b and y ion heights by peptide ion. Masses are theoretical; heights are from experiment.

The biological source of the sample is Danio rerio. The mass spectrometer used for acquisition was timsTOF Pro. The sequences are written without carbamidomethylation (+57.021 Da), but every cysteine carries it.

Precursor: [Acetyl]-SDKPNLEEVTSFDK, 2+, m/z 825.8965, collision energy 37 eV
mz = 245.077; h = 5; id = b2 / mz = 262.140; h = 11; id = y2 / mz = 373.172; h = 55; id = b3 / mz = 409.208; h = 40; id = y3 / mz = 470.225; h = 22; id = b4 / mz = 496.240; h = 54; id = y4 /
mz = 584.267; h = 19; id = b5 / mz = 597.288; h = 73; id = y5 / mz = 696.356; h = 29; id = y6 / mz = 697.352; h = 36; id = b6 / mz = 825.399; h = 49; id = y7 / mz = 826.394; h = 999; id = b7 /
mz = 954.441; h = 70; id = y8 / mz = 955.437; h = 42; id = b8 / mz = 1054.505; h = 30; id = b9 / mz = 1067.526; h = 30; id = y9 / mz = 1155.553; h = 12; id = b10 / mz = 1181.568; h = 14; id = y10 /
mz = 1242.585; h = 8; id = b11 / mz = 1278.621; h = 149; id = y11 / mz = 1389.653; h = 11; id = b12 / mz = 1406.716; h = 2; id = y12 / mz = 1504.680; h = 2; id = b13

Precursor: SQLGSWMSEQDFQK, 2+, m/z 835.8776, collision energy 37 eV
mz = 216.098; h = 999; id = b2 / mz = 275.171; h = 500; id = y2 / mz = 329.182; h = 899; id = b3 / mz = 386.203; h = 733; id = b4 / mz = 422.240; h = 999; id = y3 / mz = 473.235; h = 450; id = b5 /
mz = 537.267; h = 799; id = y4 / mz = 659.315; h = 716; id = b6 / mz = 665.325; h = 749; id = y5 / mz = 790.355; h = 333; id = b7 / mz = 794.368; h = 916; id = y6 / mz = 881.400; h = 150; id = y7 /
mz = 1012.440; h = 166; id = y8 / mz = 1198.520; h = 516; id = y9 / mz = 1249.515; h = 816; id = b11 / mz = 1455.657; h = 166; id = y12

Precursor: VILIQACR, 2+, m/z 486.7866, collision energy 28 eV
mz = 213.160; h = 40; id = b2 / mz = 326.244; h = 155; id = b3 / mz = 335.150; h = 84; id = y2 / mz = 406.187; h = 284; id = y3 / mz = 439.328; h = 60; id = b4 / mz = 534.245; h = 624; id = y4 /
mz = 567.386; h = 13; id = b5 / mz = 647.329; h = 999; id = y5 / mz = 760.413; h = 667; id = y6 / mz = 798.454; h = 34; id = b7 / mz = 873.497; h = 45; id = y7

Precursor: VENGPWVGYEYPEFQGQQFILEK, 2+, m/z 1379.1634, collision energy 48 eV
mz = 276.155; h = 384; id = y2 / mz = 343.161; h = 99; id = b3 / mz = 389.239; h = 549; id = y3 / mz = 400.183; h = 878; id = b4 / mz = 502.324; h = 274; id = y4 / mz = 649.392; h = 670; id = y5 /
mz = 683.315; h = 999; id = b6 / mz = 777.451; h = 736; id = y6 / mz = 782.383; h = 384; id = b7 / mz = 839.405; h = 483; id = b8 / mz = 905.509; h = 154; id = y7 / mz = 962.531; h = 560; id = y8 /
mz = 1002.468; h = 450; id = b9 / mz = 1090.589; h = 373; id = y9 / mz = 1131.510; h = 340; id = b10 / mz = 1237.658; h = 395; id = y10 / mz = 1294.574; h = 110; id = b11 / mz = 1463.753; h = 274; id = y12 /
mz = 1626.816; h = 285; id = y13

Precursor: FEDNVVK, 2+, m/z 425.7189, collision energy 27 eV
mz = 246.181; h = 778; id = y2 / mz = 277.118; h = 200; id = b2 / mz = 345.250; h = 475; id = y3 / mz = 392.145; h = 232; id = b3 / mz = 459.293; h = 194; id = y4 / mz = 506.188; h = 265; id = b4 /
mz = 574.320; h = 302; id = y5 / mz = 605.257; h = 362; id = b5 / mz = 703.362; h = 999; id = y6 / mz = 704.325; h = 135; id = b6

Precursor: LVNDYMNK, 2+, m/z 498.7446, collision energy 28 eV
mz = 213.160; h = 201; id = b2 / mz = 261.156; h = 338; id = y2 / mz = 392.196; h = 219; id = y3 / mz = 442.230; h = 168; id = b4 / mz = 555.260; h = 426; id = y4 / mz = 670.286; h = 128; id = y5 /
mz = 736.333; h = 146; id = b6 / mz = 784.329; h = 999; id = y6 / mz = 850.376; h = 140; id = b7 / mz = 883.398; h = 256; id = y7

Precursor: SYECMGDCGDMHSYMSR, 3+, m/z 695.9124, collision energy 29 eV
mz = 251.103; h = 523; id = b2 / mz = 380.145; h = 706; id = b3 / mz = 390.677; h = 110; id = y6++ / mz = 393.191; h = 207; id = y3 / mz = 456.197; h = 250; id = y7++ / mz = 513.710; h = 135; id = y8++ /
mz = 540.176; h = 480; id = b4 / mz = 542.221; h = 230; id = y9++ / mz = 556.255; h = 211; id = y4 / mz = 622.236; h = 255; id = y10++ / mz = 643.287; h = 317; id = y5 / mz = 671.216; h = 178; id = b5 /
mz = 679.750; h = 211; id = y11++ / mz = 708.260; h = 999; id = y12++ / mz = 773.781; h = 336; id = y13++ / mz = 780.346; h = 67; id = y6 / mz = 843.265; h = 43; id = b7 / mz = 853.796; h = 447; id = y14++ /
mz = 911.386; h = 53; id = y7 / mz = 918.317; h = 768; id = y15++ / mz = 999.849; h = 106; id = y16++ / mz = 1003.295; h = 53; id = b8 / mz = 1026.413; h = 96; id = y8 / mz = 1083.435; h = 58; id = y9 /
mz = 1243.465; h = 187; id = y10

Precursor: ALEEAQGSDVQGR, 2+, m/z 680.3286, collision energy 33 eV
mz = 232.140; h = 445; id = y2 / mz = 314.171; h = 999; id = b3 / mz = 360.199; h = 525; id = y3 / mz = 443.214; h = 745; id = b4 / mz = 459.267; h = 543; id = y4 / mz = 514.251; h = 600; id = b5 /
mz = 574.294; h = 300; id = y5 / mz = 642.309; h = 237; id = b6 / mz = 661.326; h = 381; id = y6 / mz = 699.331; h = 64; id = b7 / mz = 718.348; h = 693; id = y7 / mz = 786.363; h = 237; id = b8 /
mz = 846.406; h = 687; id = y8 / mz = 901.390; h = 294; id = b9 / mz = 917.444; h = 393; id = y9 / mz = 1000.458; h = 266; id = b10 / mz = 1046.486; h = 121; id = y10 / mz = 1128.517; h = 64; id = b11 /
mz = 1175.529; h = 191; id = y11 / mz = 1185.538; h = 64; id = b12

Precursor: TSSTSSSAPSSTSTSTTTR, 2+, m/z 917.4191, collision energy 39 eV
mz = 276.119; h = 544; id = b3 / mz = 276.167; h = 400; id = y2 / mz = 377.167; h = 899; id = b4 / mz = 377.214; h = 999; id = y3 / mz = 464.199; h = 233; id = b5 / mz = 478.262; h = 200; id = y4 /
mz = 551.231; h = 244; id = b6 / mz = 565.294; h = 278; id = y5 / mz = 638.263; h = 200; id = b7 / mz = 666.342; h = 477; id = y6 / mz = 709.300; h = 289; id = b8 / mz = 753.374; h = 278; id = y7 /
mz = 806.353; h = 411; id = b9 / mz = 854.421; h = 222; id = y8 / mz = 893.385; h = 100; id = b10 / mz = 941.453; h = 122; id = y9 / mz = 1028.485; h = 133; id = y10 / mz = 1125.538; h = 233; id = y11 /
mz = 1196.575; h = 488; id = y12 / mz = 1457.671; h = 100; id = y15